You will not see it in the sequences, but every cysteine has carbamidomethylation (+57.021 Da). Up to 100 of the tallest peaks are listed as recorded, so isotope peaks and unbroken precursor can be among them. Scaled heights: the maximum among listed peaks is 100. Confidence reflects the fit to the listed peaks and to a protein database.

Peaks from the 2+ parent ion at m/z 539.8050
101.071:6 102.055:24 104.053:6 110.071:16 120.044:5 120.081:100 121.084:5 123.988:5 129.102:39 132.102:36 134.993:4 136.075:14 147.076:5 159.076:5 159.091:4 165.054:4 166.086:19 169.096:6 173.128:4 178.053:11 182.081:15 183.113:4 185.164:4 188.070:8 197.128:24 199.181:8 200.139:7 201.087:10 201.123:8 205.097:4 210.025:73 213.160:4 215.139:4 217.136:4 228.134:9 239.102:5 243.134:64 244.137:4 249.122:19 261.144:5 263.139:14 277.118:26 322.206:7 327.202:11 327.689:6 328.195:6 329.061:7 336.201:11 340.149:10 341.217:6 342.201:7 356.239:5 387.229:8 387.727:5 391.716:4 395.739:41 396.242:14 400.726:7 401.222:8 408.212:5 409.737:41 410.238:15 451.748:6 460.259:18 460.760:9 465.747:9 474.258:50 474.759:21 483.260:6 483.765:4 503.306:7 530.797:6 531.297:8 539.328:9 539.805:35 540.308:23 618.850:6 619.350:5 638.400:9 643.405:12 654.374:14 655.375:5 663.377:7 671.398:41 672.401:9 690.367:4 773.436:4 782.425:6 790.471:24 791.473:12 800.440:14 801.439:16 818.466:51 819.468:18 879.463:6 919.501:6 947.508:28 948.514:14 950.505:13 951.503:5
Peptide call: KARFPAFEL (high)
Mods: none
Molecular formula: C52H79N13O12
Explained intensity: 58%
Bonds covered: 7 of 8
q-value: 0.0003
Protein: Glutathione S-transferase LANCL1 (LANCL1, O43813)
Organism: Homo sapiens
Neutral mass: 1077.595 Da
Labelled peaks: y1 (132.102), y2 (261.144), y3 (408.212), y7 (879.463), y8 (950.505), b2 (200.139), b3 (356.239), b4 (503.306), b6 (671.398), b6++ (336.201), b7 (818.466), b7++ (409.737), b8 (947.508), b8++ (474.258), y2-H2O (243.134), b2-NH3 (183.113), b6-NH3 (654.374), b6-NH3++ (327.689), b7-NH3 (801.439), b7-NH3++ (401.222), b8-NH3++ (465.747), a6 (643.405), a7 (790.471), p-H2O++ (530.797), p-NH3++ (531.297), p++ (539.805), PA internal (169.096), FE-CO internal (249.122), FE internal (277.118), immonium E (102.055), immonium F (120.081), immonium F iso1 (121.084), y2-H2O iso1 (244.137), b7++ iso1 (410.238), b8++ iso1 (474.759), p++ iso1 (540.308), b6-NH3 iso1 (655.375), b6 iso1 (672.401), a7 iso1 (791.473), b7 iso1 (819.468), b8 iso1 (948.514), y8 iso1 (951.503)

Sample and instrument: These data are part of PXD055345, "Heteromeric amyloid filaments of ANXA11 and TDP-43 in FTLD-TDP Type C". The sample comes from Homo sapiens. Experimental condition: material: prefrontal cortex, sarkosyl-insoluble filament extract; clinical group: FTLD-TDP type C; extract: sarkosyl-insoluble, chymotrypsin digest; fraction: 1. Proteins were subjected to digestion with chymotrypsin. The fragmentation method was HCD, and the measurements were made on Q Exactive Plus.